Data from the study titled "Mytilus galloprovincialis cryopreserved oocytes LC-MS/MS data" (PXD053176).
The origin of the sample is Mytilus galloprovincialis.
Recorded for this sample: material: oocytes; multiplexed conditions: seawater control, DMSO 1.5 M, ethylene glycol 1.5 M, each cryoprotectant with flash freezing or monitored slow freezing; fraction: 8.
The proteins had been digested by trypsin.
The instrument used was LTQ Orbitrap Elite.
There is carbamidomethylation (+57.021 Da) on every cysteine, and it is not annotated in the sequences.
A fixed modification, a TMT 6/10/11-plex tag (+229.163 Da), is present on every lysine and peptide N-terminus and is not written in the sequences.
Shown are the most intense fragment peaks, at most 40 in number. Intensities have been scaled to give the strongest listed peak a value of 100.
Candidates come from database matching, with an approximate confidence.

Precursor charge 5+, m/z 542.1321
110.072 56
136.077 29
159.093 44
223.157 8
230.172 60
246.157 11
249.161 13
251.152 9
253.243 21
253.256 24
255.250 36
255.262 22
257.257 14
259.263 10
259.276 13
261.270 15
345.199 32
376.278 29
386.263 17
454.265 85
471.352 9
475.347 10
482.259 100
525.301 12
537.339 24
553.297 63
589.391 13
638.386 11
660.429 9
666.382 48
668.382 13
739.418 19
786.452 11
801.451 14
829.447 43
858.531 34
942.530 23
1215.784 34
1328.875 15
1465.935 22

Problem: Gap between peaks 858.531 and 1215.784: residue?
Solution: Observed difference: 357.253. Matching residue: lysine (K) with a TMT 6/10/11-plex tag. Residue mass: 357.258.

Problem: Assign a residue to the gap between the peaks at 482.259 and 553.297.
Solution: The separation is 71.038, consistent with alanine (A) at residue mass 71.037.

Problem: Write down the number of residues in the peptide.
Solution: 17 residues long.

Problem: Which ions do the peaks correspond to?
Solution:
* 110.072 = imm. H
* 136.077 = imm. Y
* 159.093 = imm. W
* 223.157 = internal-IH-CO
* 230.172 = tag ion
* 251.152 = internal-IH
* 345.199 = b1
* 376.278 = y1
* 454.265 = a2
* 471.352 = internal-LK
* 475.347 = y2
* 482.259 = b2
* 525.301 = a3
* 553.297 = b3
* 589.391 = y3
* 638.386 = a4
* 660.429 = y4
* 666.382 = b4
* 801.451 = a5
* 829.447 = b5
* 858.531 = y6
* 942.530 = b6
* 1215.784 = y7
* 1328.875 = y8
* 1465.935 = y9

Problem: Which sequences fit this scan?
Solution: DHALYLWIHLKPTANVK, 99%
Probably mixed in: HIGMAVAGLLADAR, charge 3, m/z 541.98; its peaks: y2 246.157, b3 537.339, b4 668.382, b5 739.418, y8 786.452